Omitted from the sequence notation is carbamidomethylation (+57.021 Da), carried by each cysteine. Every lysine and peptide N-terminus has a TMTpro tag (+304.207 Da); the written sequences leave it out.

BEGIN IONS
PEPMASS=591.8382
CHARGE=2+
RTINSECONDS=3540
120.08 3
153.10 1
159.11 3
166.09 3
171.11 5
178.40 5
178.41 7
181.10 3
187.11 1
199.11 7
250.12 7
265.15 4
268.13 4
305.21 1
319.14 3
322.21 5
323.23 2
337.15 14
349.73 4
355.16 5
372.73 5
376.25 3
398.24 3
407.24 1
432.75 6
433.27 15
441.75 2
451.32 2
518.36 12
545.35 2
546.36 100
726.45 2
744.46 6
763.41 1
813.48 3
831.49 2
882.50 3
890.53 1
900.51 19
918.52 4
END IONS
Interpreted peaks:
166.09: y1 +F
265.15: y2 +V
376.25: b1 +A
433.27: b2 +G
546.36: b3 +I
744.46: b5 +PT
831.49: b6 +S
918.52: b7 +S
726.45: b5-H2O
813.48: b6-H2O
900.51: b7-H2O
518.36: a3
890.53: a7
159.11: internal SV-CO
171.11: internal GI
181.10: internal PT-H2O
187.11: internal SV
199.11: internal PT
120.08: immonium F
305.21: intact tag
Sequence: AGIPTSSVF, firm
PTMs: only the fixed ones
Calculated monoisotopic mass: 1181.6617 Da
Precursor mass error: +0.1 ppm
Share of listed intensity explained: 71%
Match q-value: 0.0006
Precursor neutral mass: 1181.662 Da
Order taken from the database: P4-T5

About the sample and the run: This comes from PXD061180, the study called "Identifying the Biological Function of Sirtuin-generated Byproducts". The sample was obtained from Homo sapiens. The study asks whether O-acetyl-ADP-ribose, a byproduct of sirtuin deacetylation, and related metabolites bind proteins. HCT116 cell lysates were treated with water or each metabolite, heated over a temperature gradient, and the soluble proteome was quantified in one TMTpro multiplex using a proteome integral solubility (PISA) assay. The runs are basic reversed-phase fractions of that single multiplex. Sample conditions: strain: HCT116; material: cell lysate; extract: soluble fraction after 48-58 °C heat gradient; multiplexed treatments: water control, O-acetyl-ADP-ribose, ADP-ribose, nicotinamide, NAD, AMP (1 mM each). Digestion protease: trypsin. Spectra were recorded on Orbitrap Fusion Lumos using HCD fragmentation.